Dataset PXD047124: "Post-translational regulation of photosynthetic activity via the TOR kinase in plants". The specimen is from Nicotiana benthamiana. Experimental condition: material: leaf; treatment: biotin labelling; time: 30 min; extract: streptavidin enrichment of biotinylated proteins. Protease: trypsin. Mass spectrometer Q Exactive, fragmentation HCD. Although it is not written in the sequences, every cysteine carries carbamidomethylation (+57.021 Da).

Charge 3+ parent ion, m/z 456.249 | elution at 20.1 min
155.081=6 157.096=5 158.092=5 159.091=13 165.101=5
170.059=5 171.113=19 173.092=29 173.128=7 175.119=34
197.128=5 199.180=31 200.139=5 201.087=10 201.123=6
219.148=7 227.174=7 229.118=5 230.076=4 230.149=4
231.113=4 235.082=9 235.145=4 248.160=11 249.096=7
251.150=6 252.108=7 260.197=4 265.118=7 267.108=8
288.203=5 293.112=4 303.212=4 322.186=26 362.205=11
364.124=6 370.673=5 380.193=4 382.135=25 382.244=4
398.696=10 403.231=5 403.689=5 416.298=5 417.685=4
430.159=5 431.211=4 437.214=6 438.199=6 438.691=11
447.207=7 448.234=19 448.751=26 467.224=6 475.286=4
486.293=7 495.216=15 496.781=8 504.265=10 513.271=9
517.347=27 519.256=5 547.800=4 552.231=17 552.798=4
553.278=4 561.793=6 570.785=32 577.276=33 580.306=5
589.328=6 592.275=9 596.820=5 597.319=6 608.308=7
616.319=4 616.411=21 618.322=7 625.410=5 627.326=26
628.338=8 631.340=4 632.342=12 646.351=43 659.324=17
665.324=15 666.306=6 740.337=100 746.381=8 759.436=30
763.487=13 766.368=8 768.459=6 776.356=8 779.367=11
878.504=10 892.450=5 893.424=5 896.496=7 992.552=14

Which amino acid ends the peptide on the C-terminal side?
The residue is lysine (K).

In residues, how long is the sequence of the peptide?
Residue count: 12.

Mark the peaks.
y2+ +TK = 248.160, y3+ +N = 362.205, y4+ +I = 475.286, y5+ +N = 589.328, y6+ +G = 646.351, y7+ +L = 759.436, y8+ +H = 896.496, y8++ = 448.751, y9++ +E = 513.271, y10++ +D = 570.785, y11++ +I = 627.326, b2+ +II = 227.174, b5+ +DEH = 608.308, b8+ +LGN = 892.450, y2-H2O+ = 230.149, y3-NH3++ = 173.092, y6-H2O+ = 628.338, y9-H2O++ = 504.265, y11-H2O++ = 618.322, a2+ = 199.180, a5+ = 580.306, int DEH-H2O = 364.124, int EHL = 380.193, int DEH = 382.135, int EHLG = 437.214, int IDEH = 495.216

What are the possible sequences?
IIDEHLGNINTK
Confidence: secure
Lower-ranked matches: nothing close

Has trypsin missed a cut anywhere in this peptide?
Missed cleavages: none.